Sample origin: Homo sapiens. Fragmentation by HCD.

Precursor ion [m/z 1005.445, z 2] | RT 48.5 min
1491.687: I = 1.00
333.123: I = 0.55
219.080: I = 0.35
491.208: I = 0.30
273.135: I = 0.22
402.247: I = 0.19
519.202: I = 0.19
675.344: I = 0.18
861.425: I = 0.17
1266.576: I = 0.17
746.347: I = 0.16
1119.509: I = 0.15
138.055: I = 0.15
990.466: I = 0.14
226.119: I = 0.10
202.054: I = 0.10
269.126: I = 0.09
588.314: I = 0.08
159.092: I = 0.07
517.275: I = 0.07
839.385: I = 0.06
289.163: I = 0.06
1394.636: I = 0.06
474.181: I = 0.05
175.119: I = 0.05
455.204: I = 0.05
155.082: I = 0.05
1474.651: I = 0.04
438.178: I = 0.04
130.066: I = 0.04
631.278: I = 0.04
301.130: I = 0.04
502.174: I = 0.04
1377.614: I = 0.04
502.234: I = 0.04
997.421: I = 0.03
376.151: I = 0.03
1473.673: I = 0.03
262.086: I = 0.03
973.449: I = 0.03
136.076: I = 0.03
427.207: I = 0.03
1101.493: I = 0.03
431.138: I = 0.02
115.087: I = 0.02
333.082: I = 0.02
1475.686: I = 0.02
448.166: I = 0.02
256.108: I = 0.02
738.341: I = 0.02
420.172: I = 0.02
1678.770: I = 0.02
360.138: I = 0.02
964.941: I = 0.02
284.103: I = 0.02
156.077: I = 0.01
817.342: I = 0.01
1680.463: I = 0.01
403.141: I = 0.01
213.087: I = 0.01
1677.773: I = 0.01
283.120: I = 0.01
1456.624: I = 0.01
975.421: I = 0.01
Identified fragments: 175.119 y1 +R; 289.163 y2 +N; 402.247 y3 +L; 517.275 y4 +D; 588.314 y5 +A; 675.344 y6 +S; 861.425 y7 +W; 990.466 y8 +E; 1119.509 y9 +E; 1266.576 y10 +F; 1394.636 y11 +Q; 1491.687 y12 +P; 746.347 y12²⁺; 1677.773 y13 +W; 839.385 y13²⁺; 219.080 b2 +AM[Oxidation]; 333.123 b3 +N; 519.202 b4 +W; 1101.493 y9-H2O; 1377.614 y11-NH3; 1473.673 y12-H2O; 1474.651 y12-NH3; 155.082 b2-CH4SO; 269.126 b3-CH4SO; 455.204 b4-CH4SO; 502.174 b4-NH3; 491.208 a4; 973.449 prec-CH4SO²⁺; 226.119 internal PQ; 262.086 internal M[Oxidation]N; 273.135 internal NW-CO; 301.130 internal NW; 448.166 internal M[Oxidation]NW; 502.234 internal PQFE; 631.278 internal PQFEE; 159.092 immonium W; 1678.770 y13 iso1
Candidate sequences:
1. AM[Oxidation]NWPQFEEWSADLNR: 99%
Chemical formula: C89H124N24O28S | Cleavages seen: 14 of 15